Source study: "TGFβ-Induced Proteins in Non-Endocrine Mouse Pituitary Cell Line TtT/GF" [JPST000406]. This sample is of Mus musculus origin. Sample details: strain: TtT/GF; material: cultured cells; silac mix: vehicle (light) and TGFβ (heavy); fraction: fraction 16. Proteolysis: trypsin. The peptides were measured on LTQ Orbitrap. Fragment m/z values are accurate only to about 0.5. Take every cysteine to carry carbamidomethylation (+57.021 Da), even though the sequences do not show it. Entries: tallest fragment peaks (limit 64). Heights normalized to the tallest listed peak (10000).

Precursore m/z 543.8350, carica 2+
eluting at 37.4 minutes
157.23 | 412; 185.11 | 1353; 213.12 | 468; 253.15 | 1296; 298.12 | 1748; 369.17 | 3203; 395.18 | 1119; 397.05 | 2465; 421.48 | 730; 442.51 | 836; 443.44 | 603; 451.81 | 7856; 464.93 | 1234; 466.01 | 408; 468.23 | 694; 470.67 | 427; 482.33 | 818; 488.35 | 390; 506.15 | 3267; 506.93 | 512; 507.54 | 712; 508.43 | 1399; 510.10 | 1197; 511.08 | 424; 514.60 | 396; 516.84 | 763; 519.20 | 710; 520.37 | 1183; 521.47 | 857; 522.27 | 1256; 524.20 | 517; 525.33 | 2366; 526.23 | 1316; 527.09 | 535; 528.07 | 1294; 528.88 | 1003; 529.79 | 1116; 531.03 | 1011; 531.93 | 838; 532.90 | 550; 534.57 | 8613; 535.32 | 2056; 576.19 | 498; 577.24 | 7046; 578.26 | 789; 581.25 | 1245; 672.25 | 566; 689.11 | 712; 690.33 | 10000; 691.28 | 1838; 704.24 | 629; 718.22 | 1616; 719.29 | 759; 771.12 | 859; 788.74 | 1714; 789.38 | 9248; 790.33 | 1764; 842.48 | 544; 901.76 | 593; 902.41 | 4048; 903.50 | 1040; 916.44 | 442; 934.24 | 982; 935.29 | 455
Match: ALIVLAHSEK[Label:13C(6)]
Certainty: confident
PTMs: a heavy SILAC label on K10
Chemical formula: C43[13C]6H85N13O14
Explained intensity: 67%
Source protein: NAD(P)H dehydrogenase [quinone] 1 (Nqo1, Q64669)
Species: Mus musculus
Stretches of unproven order: S8-K10
Peaks accounted for: 185.11 b2, 298.12 b3, 369.17 y3, 395.18 y7++, 397.05 b4, 451.81 y8++, 506.15 y4, 508.43 y9++, 534.57 prec-H2O++, 577.24 y5, 578.26 y5 13C, 581.25 b6, 672.25 y6-H2O, 690.33 y6, 691.28 y6 13C, 718.22 b7, 719.29 b7 13C, 789.38 y7, 790.33 y7 13C, 902.41 y8, 903.50 y8 13C, 916.44 b9-H2O